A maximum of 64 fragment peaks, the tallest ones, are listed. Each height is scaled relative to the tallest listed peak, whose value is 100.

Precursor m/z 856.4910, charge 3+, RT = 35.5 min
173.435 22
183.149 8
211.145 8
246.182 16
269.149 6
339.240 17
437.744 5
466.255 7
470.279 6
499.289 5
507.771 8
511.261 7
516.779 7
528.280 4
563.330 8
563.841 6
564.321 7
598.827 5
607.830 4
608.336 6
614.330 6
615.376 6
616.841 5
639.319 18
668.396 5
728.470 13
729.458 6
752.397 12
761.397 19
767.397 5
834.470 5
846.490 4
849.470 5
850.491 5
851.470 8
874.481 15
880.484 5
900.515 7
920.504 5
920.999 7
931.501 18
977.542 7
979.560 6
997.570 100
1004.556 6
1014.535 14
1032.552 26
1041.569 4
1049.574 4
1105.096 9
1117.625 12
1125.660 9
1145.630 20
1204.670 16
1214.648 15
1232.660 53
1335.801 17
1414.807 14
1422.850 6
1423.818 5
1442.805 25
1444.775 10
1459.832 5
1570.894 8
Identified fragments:
* 183.149 = internal PL-28
* 211.145 = internal PL
* 246.182 = y2
* 339.240 = internal PLK
* 437.744 = b8^2
* 466.255 = b9^2
* 470.279 = b4
* 499.289 = y10^2
* 507.771 = b10-18^2
* 516.779 = b10^2
* 563.330 = y11^2
* 564.321 = b11-18^2
* 607.830 = b12-18^2
* 608.336 = b12-18^2 13C
* 614.330 = b6
* 615.376 = y6
* 616.841 = b12^2
* 668.396 = y13^2
* 728.470 = y7
* 761.397 = b7
* 834.470 = b16^2
* 846.490 = a8
* 850.491 = precursor-18^3
* 874.481 = b8
* 900.515 = y9
* 920.504 = b18^2
* 920.999 = b18^2 13C
* 931.501 = b9
* 979.560 = y10-18
* 997.570 = y10
* 1004.556 = a10
* 1014.535 = b10-18
* 1032.552 = b10
* 1105.096 = b22^2
* 1125.660 = y11
* 1145.630 = b11
* 1204.670 = a12
* 1214.648 = b12-18
* 1232.660 = b12
* 1335.801 = y13
* 1414.807 = a14
* 1422.850 = y14
* 1442.805 = b14
* 1570.894 = b15
Possible identities:
1. [+42.0106]-RSAIGSFLGTLSPLKPGDLGAQIVK | 0.30
Precursor neutral mass: 2566.451 Da

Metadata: The sample material stems from Fusobacterium nucleatum subsp. nucleatum ATCC 23726. Proteins alkylated, acetone precipitated and trypsin digested; peptides desalted and analysed by nano LC-MS/MS on an Orbitrap Fusion with PicoView ion source. The sample: strain: ATCC 23726. Proteolysis was carried out with trypsin. The mass spectrometer used was Orbitrap Fusion, with HCD as the fragmentation method.